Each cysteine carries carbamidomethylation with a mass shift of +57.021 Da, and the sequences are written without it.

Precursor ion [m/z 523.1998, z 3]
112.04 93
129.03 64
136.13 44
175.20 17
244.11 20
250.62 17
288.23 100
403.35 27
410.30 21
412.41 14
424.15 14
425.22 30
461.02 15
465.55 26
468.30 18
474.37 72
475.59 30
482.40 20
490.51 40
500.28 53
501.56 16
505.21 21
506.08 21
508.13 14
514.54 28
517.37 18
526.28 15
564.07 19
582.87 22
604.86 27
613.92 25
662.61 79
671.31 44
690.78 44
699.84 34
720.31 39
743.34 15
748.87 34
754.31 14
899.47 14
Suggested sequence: AGDGSEHCSS[Phospho]PDLR
Estimated confidence: likely, 75%
Other candidates: AGDGSEHCS[Phospho]SPDLR - long shot, 20%
Protein: Janus kinase and microtubule-interacting protein 2 (JAKMIP2, Q96AA8); Organism: Homo sapiens; Neutral mass: 1566.578 Da
Ions assigned, assuming the first:
175.20	y1
288.23	y2
403.35	y3
500.28	y4
250.62	y4++
754.31	y6
526.28	y8++
662.61	y11++
720.31	y12++
748.87	y13++
129.03	b2
244.11	b3
613.92	y11-H3PO4++
671.31	y12-H3PO4++
699.84	y13-H3PO4++
490.51	p-H3PO4+++

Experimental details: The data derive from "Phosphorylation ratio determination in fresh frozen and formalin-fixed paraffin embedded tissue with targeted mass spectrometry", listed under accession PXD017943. organism=Homo sapiens. Conditions of this sample: material: fresh frozen brain tissue; clinical group: glioblastoma multiforme. Instrument of acquisition: Orbitrap Fusion Lumos. Expect fragment mass errors of up to 0.5 m/z.